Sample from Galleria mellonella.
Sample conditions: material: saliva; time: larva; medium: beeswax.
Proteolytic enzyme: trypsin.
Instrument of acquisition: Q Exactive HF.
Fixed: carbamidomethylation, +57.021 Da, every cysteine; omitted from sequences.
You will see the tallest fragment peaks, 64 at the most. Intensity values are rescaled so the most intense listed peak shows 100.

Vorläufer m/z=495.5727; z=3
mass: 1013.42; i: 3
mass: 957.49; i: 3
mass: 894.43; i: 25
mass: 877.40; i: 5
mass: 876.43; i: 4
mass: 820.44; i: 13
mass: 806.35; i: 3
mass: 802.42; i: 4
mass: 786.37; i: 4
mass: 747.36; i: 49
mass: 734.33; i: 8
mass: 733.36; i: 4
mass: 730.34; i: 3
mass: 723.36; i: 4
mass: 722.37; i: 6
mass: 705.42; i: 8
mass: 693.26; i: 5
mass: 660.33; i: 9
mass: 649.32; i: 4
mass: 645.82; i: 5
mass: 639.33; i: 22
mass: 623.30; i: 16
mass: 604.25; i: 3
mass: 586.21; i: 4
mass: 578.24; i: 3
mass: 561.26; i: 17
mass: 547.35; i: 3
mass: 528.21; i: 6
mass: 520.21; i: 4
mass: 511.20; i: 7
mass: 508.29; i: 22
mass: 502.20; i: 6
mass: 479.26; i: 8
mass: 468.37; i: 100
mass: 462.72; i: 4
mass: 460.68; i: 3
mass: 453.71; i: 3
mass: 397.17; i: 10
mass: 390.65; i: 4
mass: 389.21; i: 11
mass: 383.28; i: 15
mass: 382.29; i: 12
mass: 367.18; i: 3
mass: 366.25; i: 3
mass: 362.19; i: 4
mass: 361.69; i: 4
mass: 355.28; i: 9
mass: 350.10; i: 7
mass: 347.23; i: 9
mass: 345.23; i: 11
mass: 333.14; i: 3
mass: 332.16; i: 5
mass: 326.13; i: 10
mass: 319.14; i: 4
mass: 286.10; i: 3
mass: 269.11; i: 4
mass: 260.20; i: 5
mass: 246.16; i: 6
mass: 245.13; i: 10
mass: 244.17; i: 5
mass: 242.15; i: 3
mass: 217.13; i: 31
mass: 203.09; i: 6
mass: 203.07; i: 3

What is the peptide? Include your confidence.
GHMAMHDGTTVSLK, probability 0.99

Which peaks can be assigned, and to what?
y2 260.20; y3 347.23; y5 547.35; y7 705.42; y8 820.44; y9^2+ 479.26; y12^2+ 645.82; b3 326.13; b4 397.17; b5 528.21; b6^2+ 333.14; b7^2+ 390.65; b10^2+ 520.21; b9-18^2+ 460.68; b10-18^2+ 511.20; b12-18^2+ 604.25
Probably co-isolated: SDM[+15.9949]MYVAR (2+), giving b2 203.07; y2 246.16; y3 345.23; b3 350.10; y4 508.29; y5 639.33; y6 786.37